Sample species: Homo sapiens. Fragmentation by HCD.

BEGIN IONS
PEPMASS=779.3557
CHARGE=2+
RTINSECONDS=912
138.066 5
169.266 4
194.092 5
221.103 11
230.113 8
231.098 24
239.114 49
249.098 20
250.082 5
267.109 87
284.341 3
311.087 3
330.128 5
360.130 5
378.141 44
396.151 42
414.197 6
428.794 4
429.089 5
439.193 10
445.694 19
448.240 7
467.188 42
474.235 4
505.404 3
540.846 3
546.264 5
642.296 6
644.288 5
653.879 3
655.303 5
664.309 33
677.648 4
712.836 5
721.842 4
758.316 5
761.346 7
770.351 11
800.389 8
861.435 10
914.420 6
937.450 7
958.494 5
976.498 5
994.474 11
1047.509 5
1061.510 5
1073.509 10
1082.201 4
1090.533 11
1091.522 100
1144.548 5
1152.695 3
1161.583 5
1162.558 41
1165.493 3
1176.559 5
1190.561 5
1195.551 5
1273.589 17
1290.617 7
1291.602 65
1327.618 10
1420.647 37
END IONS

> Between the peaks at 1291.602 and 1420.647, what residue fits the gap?
They sit 129.045 apart, and that matches glutamate (E) (residue mass 129.043).

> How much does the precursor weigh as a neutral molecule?
The expression (m/z − 1.00728) × 2 evaluates to 1556.697 Da.

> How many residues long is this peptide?
It contains 14 residues.

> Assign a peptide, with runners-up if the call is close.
{"HEEAPGHRPTTNPN[Deamidated]": "confident, 99%"}

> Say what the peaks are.
231.098 -> y2, 644.288 -> y6, 800.389 -> y7, 937.450 -> y8, 994.474 -> y9, 1091.522 -> y10, 546.264 -> y10^2, 1162.558 -> y11, 1291.602 -> y12, 1420.647 -> y13, 267.109 -> b2, 396.151 -> b3, 467.188 -> b4, 758.316 -> b7, 914.420 -> b8, 1327.618 -> b12, 664.309 -> b12^2, 712.836 -> b13^2, 1073.509 -> y10-H2O, 1144.548 -> y11-H2O, 1273.589 -> y12-H2O, 249.098 -> b2-H2O, 378.141 -> b3-H2O, 1195.551 -> b11-H2O, 655.303 -> b12-H2O^2, 239.114 -> a2, 439.193 -> a4, 770.351 -> precursor-H2O^2, 330.128 -> internal EEA, 414.197 -> internal PTTN, 448.240 -> internal PGHR

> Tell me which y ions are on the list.
y2, y6, y7, y8, y9, y10, y11, y12 and y13.